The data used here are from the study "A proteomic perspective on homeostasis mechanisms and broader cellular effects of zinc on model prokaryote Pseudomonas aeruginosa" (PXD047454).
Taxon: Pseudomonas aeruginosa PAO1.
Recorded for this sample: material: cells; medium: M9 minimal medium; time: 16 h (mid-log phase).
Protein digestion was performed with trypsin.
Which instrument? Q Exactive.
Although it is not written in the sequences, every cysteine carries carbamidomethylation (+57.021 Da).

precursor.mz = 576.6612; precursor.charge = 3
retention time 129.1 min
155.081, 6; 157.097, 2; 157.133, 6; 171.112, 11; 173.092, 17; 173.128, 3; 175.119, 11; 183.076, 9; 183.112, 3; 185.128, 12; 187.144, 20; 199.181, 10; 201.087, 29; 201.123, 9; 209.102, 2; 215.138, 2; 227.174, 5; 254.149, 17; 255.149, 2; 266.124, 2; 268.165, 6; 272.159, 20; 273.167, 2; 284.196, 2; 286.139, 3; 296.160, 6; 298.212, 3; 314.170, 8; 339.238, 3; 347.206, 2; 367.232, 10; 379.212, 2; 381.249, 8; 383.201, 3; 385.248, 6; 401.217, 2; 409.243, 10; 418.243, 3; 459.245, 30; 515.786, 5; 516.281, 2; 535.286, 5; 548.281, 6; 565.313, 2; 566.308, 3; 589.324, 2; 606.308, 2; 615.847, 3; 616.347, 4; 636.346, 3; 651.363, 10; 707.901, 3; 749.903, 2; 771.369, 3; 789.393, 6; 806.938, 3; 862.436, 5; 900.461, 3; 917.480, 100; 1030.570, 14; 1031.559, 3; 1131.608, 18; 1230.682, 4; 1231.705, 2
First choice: EAIIAVTIPERPGSFK [very strong, 99%]
Mods: none
Calculated monoisotopic mass: 1726.9618 Da
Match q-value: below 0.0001
Organism: Pseudomonas aeruginosa
Order not shown by the fragments: E1-A2, P9-R11, P12-K16
Annotated peaks: internal-PG 155.08, internal-AI-28 157.13, internal-AV 171.11, a2 173.09, internal-VT-28 173.13, b2-18 183.08, internal-VT-18 183.11, internal-AI 185.13, internal-TI-28 187.14, internal-II-28 199.18, b2 201.09, internal-VT 201.12, internal-TI 215.14, internal-II 227.17, internal-AVT-18 254.15, internal-AVT 272.16, internal-IAV 284.20, b3-18 296.16, internal-AII 298.21, b3 314.17, internal-PER 383.20, b4-18 409.24, y8^2 459.25, y9^2 515.79, y5 535.29, y10^2 566.31, y11^2 615.85, y11^2 M+1 616.35, y12^2 651.36, y13^2 707.90, y8-17 900.46, y8 917.48, y9 1030.57, y10 1131.61, y11 1230.68